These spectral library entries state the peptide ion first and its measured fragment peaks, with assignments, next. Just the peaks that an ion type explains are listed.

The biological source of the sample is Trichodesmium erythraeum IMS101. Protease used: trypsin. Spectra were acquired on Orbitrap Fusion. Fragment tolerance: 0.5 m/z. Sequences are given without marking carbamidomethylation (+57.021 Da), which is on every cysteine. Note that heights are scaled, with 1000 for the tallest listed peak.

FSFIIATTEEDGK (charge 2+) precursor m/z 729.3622
• 129.09	365 [y1-18]
• 147.02	356 [y1]
• 217.06	312 [b2-18]
• 235.07	337 [b2]
• 364.09	885 [b3-18]
• 430.16	346 [y4-18]
• 448.09	363 [y4]
• 678.23	512 [y6]
• 761.29	365 [y7-18]
• 850.32	1000 [y8]
• 963.31	529 [y9]
Confidence in the match: firm

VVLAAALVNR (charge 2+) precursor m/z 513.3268
• 157.14	96 [y1-18]
• 171.09	563 [a2]
• 175.09	229 [y1]
• 199.15	423 [b2]
• 272.08	72 [y2-17]
• 284.11	51 [a3]
• 289.12	55 [y2]
• 312.19	116 [b3]
• 355.13	69 [a4]
• 388.17	133 [y3]
• 426.25	60 [a5]
• 454.19	36 [b5]
• 501.26	138 [y4]
• 502.26	45 [y4 iso1]
• 572.29	365 [y5]
• 573.28	104 [y5 iso1]
• 643.29	651 [y6]
• 644.31	168 [y6 iso1]
• 697.28	38 [y7-17]
• 714.38	825 [y7]
• 715.37	294 [y7 iso1]
• 810.41	34 [y8-17]
• 827.41	1000 [y8]
• 926.48	47 [y9]
Confidence in the match: firm

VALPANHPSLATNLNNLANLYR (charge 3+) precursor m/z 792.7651
• 136.08	332 [immonium Y]
• 143.11	280 [a2]
• 171.07	736 [b2]
• 175.03	305 [y1]
• 283.07	347 [y4^2+]
• 338.19	190 [y2]
• 451.23	347 [y3]
• 565.22	371 [y4]
• 636.28	1000 [y5]
• 653.16	207 [y11^2+]
• 703.26	182 [b7]
• 749.29	501 [y6]
• 750.40	276 [y6 iso1]
• 863.41	542 [y7]
• 864.32	306 [y7 iso1]
• 871.30	198 [b17^2+]
• 977.38	659 [y8]
• 1047.49	179 [y19^2+]
• 1090.53	280 [y9]
• 1204.56	206 [y10]
• 1673.71	292 [y15]
• 1674.68	300 [y15 iso1]
Confidence in the match: firm

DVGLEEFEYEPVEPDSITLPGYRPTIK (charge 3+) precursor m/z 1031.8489
• 187.06	197 [a2]
• 197.04	239 [b2-18]
• 215.03	161 [b2]
• 272.02	240 [b3]
• 458.24	91 [y4]
• 496.21	119 [b5-18]
• 514.05	113 [b5]
• 615.21	192 [a6]
• 625.16	127 [b6-18]
• 643.17	94 [b6]
• 779.82	241 [y14^2+]
• 834.40	129 [y7]
• 931.40	1000 [y8]
• 932.47	438 [y8 iso1]
• 942.39	171 [y17^2+]
• 1145.53	189 [y10]
• 1460.73	87 [y13]
• 1557.73	239 [y14]
Confidence in the match: firm